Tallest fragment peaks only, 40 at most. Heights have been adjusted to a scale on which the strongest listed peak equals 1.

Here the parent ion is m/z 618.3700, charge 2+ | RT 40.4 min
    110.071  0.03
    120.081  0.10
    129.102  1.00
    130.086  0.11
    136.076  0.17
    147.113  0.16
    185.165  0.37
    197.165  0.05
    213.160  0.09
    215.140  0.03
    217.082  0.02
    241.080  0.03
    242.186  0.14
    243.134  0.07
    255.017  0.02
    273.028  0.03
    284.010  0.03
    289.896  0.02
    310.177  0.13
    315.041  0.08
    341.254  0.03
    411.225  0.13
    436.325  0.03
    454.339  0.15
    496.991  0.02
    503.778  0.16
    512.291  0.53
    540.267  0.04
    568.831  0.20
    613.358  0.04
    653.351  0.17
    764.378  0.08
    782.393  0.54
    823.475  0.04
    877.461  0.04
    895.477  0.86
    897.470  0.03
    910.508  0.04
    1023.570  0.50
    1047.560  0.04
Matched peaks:
  147.113 y1
  310.177 y2
  411.225 y3
  540.267 y4
  653.351 y5
  782.393 y6
  895.477 y7
  1023.570 y8
  512.291 y8(2+)
  568.831 y9(2+)
  213.160 b2
  341.254 b3
  454.339 b4
  129.102 y1-H2O
  130.086 y1-NH3
  764.378 y6-H2O
  877.461 y7-H2O
  503.778 y8-NH3(2+)
  436.325 b4-H2O
  185.165 a2
  215.140 int(IE-CO)
  242.186 int(LK)
  243.134 int(IE)
  136.076 immonium Y
Match: VLKIELETYK, probability 90%
Mods: none
Molecular formula: C58H98N12O17
Precursor mass error: +6.6 ppm
Matched intensity: 90%
Cleavages seen: 9 of 9

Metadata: The origin of the sample is Homo sapiens. The digestion used trypsin. Fragmented by HCD.